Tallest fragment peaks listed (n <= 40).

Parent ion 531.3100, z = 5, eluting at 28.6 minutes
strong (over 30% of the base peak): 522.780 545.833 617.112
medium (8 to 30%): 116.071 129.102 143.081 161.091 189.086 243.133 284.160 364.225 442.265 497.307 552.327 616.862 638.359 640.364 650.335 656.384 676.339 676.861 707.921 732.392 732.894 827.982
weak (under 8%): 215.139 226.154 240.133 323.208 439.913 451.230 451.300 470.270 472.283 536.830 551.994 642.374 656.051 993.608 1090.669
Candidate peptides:
1. STLEQKPSKPAAPQVPPKKPTPPTK (prob. 90%)
Precursor error: +4.7 ppm
Intensity explained: 68%
Bond coverage: 9 of 24
Protein: CD2-associated protein (CD2AP, Q9Y5K6)
Residues: 373-397
Protein's organism: Homo sapiens
Measured neutral mass: 2651.514 Da
Residues whose order the peaks leave open: S1-T2, L3-K6, P7-K9, P10-A12, P13-Q14, P17-K19, P20-T21, P22-K25
Ions assigned:
116.071 y2-NH3²⁺
129.102 y1-H2O
143.081 AA internal
161.091 a2
189.086 b2
215.139 TL internal
226.154 KP internal
240.133 PAA internal
243.133 LE internal
284.160 b3-H2O
323.208 PPK internal
364.225 y10³⁺
442.265 y4
451.300 PPKK internal
472.283 y13³⁺
497.307 y9²⁺
536.830 y10-H2O²⁺
545.833 y10²⁺
551.994 y16³⁺
640.364 y6
656.051 y19³⁺
656.384 y19³⁺ M+1
707.921 y13²⁺
732.392 b14²⁺
732.894 b14²⁺ M+1
993.608 y9
1090.669 y10

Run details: Organism of origin: Homo sapiens. Digestion protease: trypsin. Acquired with HCD fragmentation.